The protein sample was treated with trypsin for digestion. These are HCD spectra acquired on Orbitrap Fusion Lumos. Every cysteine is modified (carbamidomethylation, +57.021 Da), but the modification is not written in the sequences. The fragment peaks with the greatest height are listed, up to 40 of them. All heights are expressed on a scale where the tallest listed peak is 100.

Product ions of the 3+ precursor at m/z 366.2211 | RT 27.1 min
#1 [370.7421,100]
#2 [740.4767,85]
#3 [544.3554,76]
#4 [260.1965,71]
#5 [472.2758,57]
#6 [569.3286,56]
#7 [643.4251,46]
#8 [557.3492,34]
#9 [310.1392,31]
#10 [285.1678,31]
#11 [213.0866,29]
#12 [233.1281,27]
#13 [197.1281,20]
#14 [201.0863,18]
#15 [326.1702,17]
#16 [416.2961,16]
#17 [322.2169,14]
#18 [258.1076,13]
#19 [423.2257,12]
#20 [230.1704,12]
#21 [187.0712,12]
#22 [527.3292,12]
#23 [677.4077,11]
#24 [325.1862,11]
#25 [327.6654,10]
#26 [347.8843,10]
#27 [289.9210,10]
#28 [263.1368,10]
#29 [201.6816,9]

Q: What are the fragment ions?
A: y3 +LKR 416.2961 | y4 +Q 544.3554 | y5 +V 643.4251 | y5++ 322.2169 | y6 +P 740.4767 | y6++ 370.7421 | b2 +AE 201.0863 | b3 +G 258.1076 | y4-NH3 527.3292 | internal EG 187.0712 | internal VP 197.1281 | internal PVQ 325.1862

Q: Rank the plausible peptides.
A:
1) AEGVPVQLKR: 99%